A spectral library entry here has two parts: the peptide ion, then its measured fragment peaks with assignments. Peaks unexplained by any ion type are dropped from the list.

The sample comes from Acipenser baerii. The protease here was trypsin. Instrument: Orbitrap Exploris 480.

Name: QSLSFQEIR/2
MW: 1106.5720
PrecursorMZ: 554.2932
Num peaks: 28
101.070 11 a1
120.081 6 Imm-F
173.129 5 int(SL-CO)
175.119 11 y1
188.103 6 a2
198.087 14 b2-H2O
201.124 5 int(SL)
207.112 5 int(SF-CO)
216.098 7 b2
235.108 2 int(SF)
258.109 1 int(QE)
271.174 2 y2-NH3
276.134 2 int(FQ)
288.203 16 y2
329.182 3 b3
346.690 2 y5²⁺
371.194 3 int(QEI)
399.185 6 b4-NH3
417.242 12 y3
528.274 5 y4-NH3
545.292 100 prec-H2O²⁺
692.373 38 y5
761.390 7 y6-H2O
779.405 77 y6
802.379 8 b7-H2O
874.473 2 y7-H2O
892.488 45 y7
979.522 21 y8
ID confidence: very strong, 99%

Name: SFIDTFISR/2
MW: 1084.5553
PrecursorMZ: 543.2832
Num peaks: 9
120.081 27 Imm-F
175.119 17 y1
207.113 100 a2
235.107 18 b2
375.238 15 y3
522.301 8 y4
623.360 23 y5
738.377 69 y6
851.463 64 y7
ID confidence: very strong, 99%

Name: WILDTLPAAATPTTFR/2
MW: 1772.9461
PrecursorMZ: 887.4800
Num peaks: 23
159.091 5 Imm-W
175.119 1 y1
272.176 18 a2
300.171 12 b2
312.155 4 int(LDT-H2O)
330.165 5 int(LDT)
413.255 2 b3
443.249 3 int(ILDT)
601.335 2 a5
604.310 2 y5-NH3
611.320 4 b5-H2O
621.336 5 y5
629.328 5 b5
722.382 3 y6
742.415 1 b6
793.419 5 y7
864.461 4 y8
935.495 4 y9
1032.548 100 y10
1145.631 9 y11
1246.678 8 y12
1361.706 9 y13
1474.791 14 y14
ID confidence: very strong, 99%

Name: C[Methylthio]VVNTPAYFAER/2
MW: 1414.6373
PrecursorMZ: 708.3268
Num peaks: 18
120.081 5 Imm-F
136.075 17 Imm-Y
175.119 17 y1
221.077 50 a2
249.076 40 b2
297.156 2 int(VNT-H2O)
315.166 4 int(VNT)
332.161 3 int(PAY)
348.139 3 b3
427.212 7 y7²⁺
522.271 8 y4
685.333 13 y5
756.374 11 y6
853.420 100 y7
954.466 19 y8
1050.499 15 y9-H2O
1068.512 47 y9
1167.588 21 y10
ID confidence: very strong, 99%

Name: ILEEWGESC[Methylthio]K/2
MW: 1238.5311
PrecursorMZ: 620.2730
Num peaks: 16
159.091 8 Imm-W
199.179 70 a2
215.138 8 int(LE-CO)
227.175 29 b2
243.134 8 int(LE)
274.104 1 int(GES)
296.108 4 y2
383.142 15 y3
512.189 5 y4
737.274 3 y6-H2O
755.285 40 y6
866.314 9 y7-H2O
884.329 35 y7
995.360 19 y8-H2O
1013.370 100 y8
1126.454 37 y9
ID confidence: very strong, 99%

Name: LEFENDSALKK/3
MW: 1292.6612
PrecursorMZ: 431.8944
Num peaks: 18
120.080 100 Imm-F
129.102 49 y1-H2O
147.113 22 y1
215.139 60 a2
243.133 32 b2
249.122 61 int(EF-CO)
275.206 24 y2
277.118 22 int(EF)
391.161 4 int(FEN)
459.330 12 y4
546.359 21 y5
661.389 19 y6
758.404 12 y7-NH3
775.430 59 y7
886.458 15 y8-H2O
904.477 34 y8
1051.541 15 y9
1162.580 12 y10-H2O
ID confidence: very strong, 99%